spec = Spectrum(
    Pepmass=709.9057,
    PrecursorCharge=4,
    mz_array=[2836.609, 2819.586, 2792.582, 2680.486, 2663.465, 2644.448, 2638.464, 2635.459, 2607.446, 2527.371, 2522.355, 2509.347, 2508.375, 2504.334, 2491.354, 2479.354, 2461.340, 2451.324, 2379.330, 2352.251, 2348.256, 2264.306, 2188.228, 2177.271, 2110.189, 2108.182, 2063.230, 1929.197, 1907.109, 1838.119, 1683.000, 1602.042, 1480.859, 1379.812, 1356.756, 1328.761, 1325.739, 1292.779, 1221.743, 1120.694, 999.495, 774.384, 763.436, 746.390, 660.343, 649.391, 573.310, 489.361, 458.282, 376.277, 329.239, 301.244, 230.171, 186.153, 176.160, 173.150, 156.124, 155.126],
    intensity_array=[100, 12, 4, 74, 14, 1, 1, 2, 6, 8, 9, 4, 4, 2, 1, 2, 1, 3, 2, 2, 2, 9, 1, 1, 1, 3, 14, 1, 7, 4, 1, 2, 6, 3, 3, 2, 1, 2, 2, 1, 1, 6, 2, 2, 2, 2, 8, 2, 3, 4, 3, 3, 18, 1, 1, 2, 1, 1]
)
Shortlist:
* (+229.16)-VEDSNPQK(+229.16)TSATK(+229.16)NC(+57.02)LK(+229.16) (0.99)
Modified residues: a TMT 6/10/11-plex tag on the N-terminus, a TMT 6/10/11-plex tag on K8, a TMT 6/10/11-plex tag on K13, carbamidomethylation on C15 and a TMT 6/10/11-plex tag on K17 | Formula: C110[13C]16H214N28[15N]4O38S | Calculated monoisotopic mass: 2835.5936 Da | Mass error: +0.0 ppm | Matched intensity: 56% | Bond coverage: 15 of 16 | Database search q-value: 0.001 | Species: Homo sapiens | Observed mass: 2835.594 Da | Residues whose order the peaks leave open: P6-Q7
Annotated peaks:
mz,ion
230.171,tag ion
301.244,a(1)
329.239,b(1)
376.277,y(1)
458.282,b(2)
489.361,y(2)
573.310,b(3)
649.391,y(3)
660.343,b(4)
746.390,a(5)
763.436,y(4)
774.384,b(5)
999.495,b(7)
1120.694,y(5)
1221.743,y(6)
1292.779,y(7)
1328.761,a(8)
1356.756,b(8)
1379.812,y(8)
1480.859,y(9)
1838.119,y(10)
2063.230,y(12)
2177.271,y(13)
2188.228,b(14)
2264.306,y(14)
2348.256,b(15)
2379.330,y(15)
2461.340,b(16)
2491.354,y(16)-NH3
2508.375,y(16)
2836.609,precursor

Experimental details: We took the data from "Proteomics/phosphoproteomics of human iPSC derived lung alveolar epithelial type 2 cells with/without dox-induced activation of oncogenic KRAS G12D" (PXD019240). Biological source: Homo sapiens. The sample: strain: iPSC line with NKX2-1 GFP and SFTPC tdTomato reporters; material: iPSC-derived alveolar epithelial type 2 cells; genotype: doxycycline-inducible KRAS G12D in AAVS1; extract: whole proteome; tmt mix: doxycycline vs vehicle. The digest was prepared with trypsin. Measurements were performed with Q Exactive HF-X as the instrument. These are deconvoluted peaks, so an ion of higher charge, the precursor included, can appear at its 1+ m/z.